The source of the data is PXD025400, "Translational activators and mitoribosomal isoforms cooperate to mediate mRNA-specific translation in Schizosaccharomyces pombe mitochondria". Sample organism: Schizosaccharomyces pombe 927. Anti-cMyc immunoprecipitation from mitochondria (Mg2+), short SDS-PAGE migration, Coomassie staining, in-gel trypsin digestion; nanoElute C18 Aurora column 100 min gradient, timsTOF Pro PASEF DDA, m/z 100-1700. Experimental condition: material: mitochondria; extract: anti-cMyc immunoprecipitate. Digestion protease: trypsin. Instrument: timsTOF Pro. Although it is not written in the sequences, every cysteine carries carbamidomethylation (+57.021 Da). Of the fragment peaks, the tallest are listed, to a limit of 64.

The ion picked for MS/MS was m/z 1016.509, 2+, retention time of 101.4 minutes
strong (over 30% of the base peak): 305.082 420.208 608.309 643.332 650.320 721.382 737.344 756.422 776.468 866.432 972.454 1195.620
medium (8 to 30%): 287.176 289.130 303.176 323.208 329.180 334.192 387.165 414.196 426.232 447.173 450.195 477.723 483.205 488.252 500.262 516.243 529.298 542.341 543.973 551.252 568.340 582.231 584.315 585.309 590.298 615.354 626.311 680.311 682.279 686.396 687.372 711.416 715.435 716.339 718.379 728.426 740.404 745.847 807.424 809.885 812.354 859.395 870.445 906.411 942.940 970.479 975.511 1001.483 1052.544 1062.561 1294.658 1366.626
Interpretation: STLLNNLFGTSFSVMDASK
How sure: 90%
Close rivals: none
Formula: C89H142N22O30S; Share of listed intensity explained: 26%; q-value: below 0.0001; Protein match: Protein sey1 (sey1, Q9UTE0); Protein positions: 53-71; Order not fixed by the main ion series: S1-N5, F8-F12, D16-K19
Peak assignments: 756.422 = b7, 643.332 = b6, 650.320 = y6, 420.208 = y4, 737.344 = y7, 551.252 = y5, 626.311 = b6-NH3, 477.723 = y9-NH3 2+, 529.298 = b5, 287.176 = y3-H2O, 728.426 = a7